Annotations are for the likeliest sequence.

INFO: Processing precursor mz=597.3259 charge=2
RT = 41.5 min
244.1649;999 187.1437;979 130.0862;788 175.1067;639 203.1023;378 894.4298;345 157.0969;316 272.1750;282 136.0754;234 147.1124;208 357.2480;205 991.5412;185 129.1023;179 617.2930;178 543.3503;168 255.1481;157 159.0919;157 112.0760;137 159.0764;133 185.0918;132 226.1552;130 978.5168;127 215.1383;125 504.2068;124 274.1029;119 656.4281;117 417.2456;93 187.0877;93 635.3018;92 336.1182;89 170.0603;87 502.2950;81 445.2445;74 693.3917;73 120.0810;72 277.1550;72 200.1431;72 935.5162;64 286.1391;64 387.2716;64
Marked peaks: {"129.1023": "y1-H2O", "130.0862": "y1-NH3", "136.0754": "imm Y", "147.1124": "y1", "159.0764": "int. TG", "175.1067": "a2", "185.0918": "b2-H2O", "203.1023": "b2", "226.1552": "y2-H2O", "244.1649": "y2", "272.1750": "y5²⁺", "274.1029": "int. TGD", "277.1550": "int. YL", "336.1182": "int. GDY", "357.2480": "y3", "543.3503": "y5", "656.4281": "y6", "991.5412": "y9"}
Peptide candidates:
- TTGDYLSVIPK (99%)
Modified residues: none; Chemical formula: C54H88N12O18; Monoisotopic mass: 1192.6340 Da; Precursor error: +2.8 ppm; Matched intensity: 59%; Backbone bonds with an ion: 6 of 10; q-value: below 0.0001; Neutral mass: 1192.637 Da

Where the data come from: Digested with trypsin. Instrument: Q Exactive (fragmentation by HCD).